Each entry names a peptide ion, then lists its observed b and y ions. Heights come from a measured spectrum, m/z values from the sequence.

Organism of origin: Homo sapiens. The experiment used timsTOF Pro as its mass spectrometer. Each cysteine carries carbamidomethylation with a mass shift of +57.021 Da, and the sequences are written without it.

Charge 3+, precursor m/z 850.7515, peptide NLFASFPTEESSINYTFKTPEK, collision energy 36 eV
373.2082 70 y_3
375.2027 91 b_3
375.2133 26 y_6++
446.2398 58 b_4
749.4192 100 y_6
836.9069 85 y_14++
935.9571 29 y_16++
1009.4913 44 y_17++
1013.5302 47 y_8
1053.0073 76 y_18++
1088.5259 47 y_19++
1089.5231 58 b_19++
1162.0601 68 y_20++
1240.6572 79 y_10
1414.7213 54 y_12

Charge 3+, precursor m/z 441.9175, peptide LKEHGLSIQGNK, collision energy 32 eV
318.1772 81 y_3
371.2289 54 b_3
559.3198 66 y_5
565.3093 100 b_5
646.3519 33 y_6
678.3933 70 b_6
759.4359 61 y_7
878.5094 38 b_8

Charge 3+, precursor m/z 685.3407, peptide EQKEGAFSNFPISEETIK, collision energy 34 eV
361.2445 15 y_3
458.7529 100 y_8++
490.2871 40 y_4
496.2276 79 b_9++
515.2460 75 b_4
532.2871 54 y_9++
706.3588 51 y_12++
706.3618 77 y_6
790.3730 36 b_7
819.4458 53 y_7
877.4050 42 b_8
916.4986 46 y_8
991.4479 59 b_9
1138.5164 40 b_10

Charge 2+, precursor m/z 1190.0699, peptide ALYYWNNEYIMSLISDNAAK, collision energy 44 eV
348.1918 53 b_3
403.2299 87 y_4
511.2551 40 b_4
605.2889 58 y_6
718.3730 34 y_7
831.4570 30 y_8
918.4891 100 y_9
1049.5295 27 y_10
1054.4629 43 b_8
1162.6136 46 y_11
1325.6770 35 y_12
1330.6102 29 b_10
1661.7668 7 b_13

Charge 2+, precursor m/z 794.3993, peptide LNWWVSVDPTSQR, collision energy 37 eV
414.2136 100 b_3
588.3100 75 y_5
600.2929 57 b_4
703.3369 54 y_6
802.4053 27 y_7
889.4374 86 y_8
988.5058 52 y_9
1360.6644 81 y_11

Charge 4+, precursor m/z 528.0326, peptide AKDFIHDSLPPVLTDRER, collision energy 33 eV
315.1663 86 b_3
414.2060 82 b_7++
444.7485 8 y_7++
493.2749 87 y_8++
541.8013 100 y_9++
575.2896 59 y_4
641.8593 77 y_11++
699.3728 75 y_12++
767.9023 88 y_13++
789.4213 41 y_6
985.5425 62 y_8
1082.5953 37 y_9

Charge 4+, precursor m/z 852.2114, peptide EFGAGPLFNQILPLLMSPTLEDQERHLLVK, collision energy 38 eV
511.8089 100 y_8++
559.2511 30 b_6
672.3351 18 b_7
690.3857 29 y_11++
765.5094 29 y_6
789.4359 79 y_13++
819.4036 20 b_8
832.9520 33 y_14++
894.5519 19 y_7
898.4722 25 y_15++
933.4465 29 b_9
955.0142 31 y_16++
1011.5563 45 y_17++
1022.6105 10 y_8
1060.0826 79 y_18++
1061.5051 30 b_10
1116.6246 19 y_19++
1137.6375 46 y_9
1174.5891 11 b_11
1287.6732 22 b_12

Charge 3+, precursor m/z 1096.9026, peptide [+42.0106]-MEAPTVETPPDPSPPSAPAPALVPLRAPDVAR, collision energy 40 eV
303.1009 63 b_2
374.1380 75 b_3
471.1908 55 b_4
497.7932 62 y_9++
557.3042 50 y_5
572.2385 40 b_5
671.3069 29 b_6
800.3495 36 b_7
901.3972 43 b_8
1095.5027 7 b_10
1146.1289 70 y_23++
1194.6554 32 y_24++
1245.1792 100 y_25++
1309.7004 22 y_26++
1458.2849 53 y_29++

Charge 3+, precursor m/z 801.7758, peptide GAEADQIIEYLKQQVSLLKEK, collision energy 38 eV
329.1456 36 b_4
404.2504 100 y_3
444.1725 46 b_5
600.8691 85 y_10++
657.4112 67 y_11++
685.3151 51 b_7
717.4505 65 y_6
738.9429 65 y_12++
798.3992 49 b_8
803.4642 61 y_13++
816.5189 18 y_7
860.0062 96 y_14++
916.5482 98 y_15++
944.5775 52 y_8
980.5775 69 y_16++
1038.0909 76 y_17++
1072.6361 33 y_9
1073.6095 37 y_18++
1138.1309 26 y_19++